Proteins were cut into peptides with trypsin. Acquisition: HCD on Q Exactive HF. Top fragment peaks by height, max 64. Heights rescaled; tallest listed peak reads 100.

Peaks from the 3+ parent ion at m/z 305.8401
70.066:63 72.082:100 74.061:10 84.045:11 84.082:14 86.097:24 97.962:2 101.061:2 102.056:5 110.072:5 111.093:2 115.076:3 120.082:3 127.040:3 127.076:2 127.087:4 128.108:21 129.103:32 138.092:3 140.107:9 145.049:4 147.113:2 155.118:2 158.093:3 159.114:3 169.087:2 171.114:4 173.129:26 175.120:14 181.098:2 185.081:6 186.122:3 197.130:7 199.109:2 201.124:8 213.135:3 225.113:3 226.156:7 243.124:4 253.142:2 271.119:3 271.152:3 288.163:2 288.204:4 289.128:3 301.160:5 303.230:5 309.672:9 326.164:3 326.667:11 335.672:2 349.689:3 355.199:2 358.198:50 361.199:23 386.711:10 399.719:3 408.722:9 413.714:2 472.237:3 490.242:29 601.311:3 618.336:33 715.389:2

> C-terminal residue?
R, arginine.

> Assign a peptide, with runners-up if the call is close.
VTPKEWR, probability 99%

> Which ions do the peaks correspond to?
175.12: y(1)
361.20: y(2)
490.24: y(3)
618.34: y(4)
309.67: y(4)++
715.39: y(5)
358.20: y(5)++
408.72: y(6)++
201.12: b(2)
158.09: y(1)-NH3
601.31: y(4)-NH3
301.16: y(4)-NH3++
349.69: y(5)-NH3++
399.72: y(6)-H2O++
173.13: a(2)
171.11: internal TP-CO
181.10: internal TP-H2O
199.11: internal TP
226.16: internal PK
355.20: internal PKE
70.07: imm(P)
72.08: imm(V)
74.06: imm(T)
84.05: imm(E-H2O)
84.08: imm(K-NH3)
102.06: imm(E)

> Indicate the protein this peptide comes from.
Cytochrome c oxidase subunit 7B, mitochondrial (COX7B, P24311), residues 72 to 78.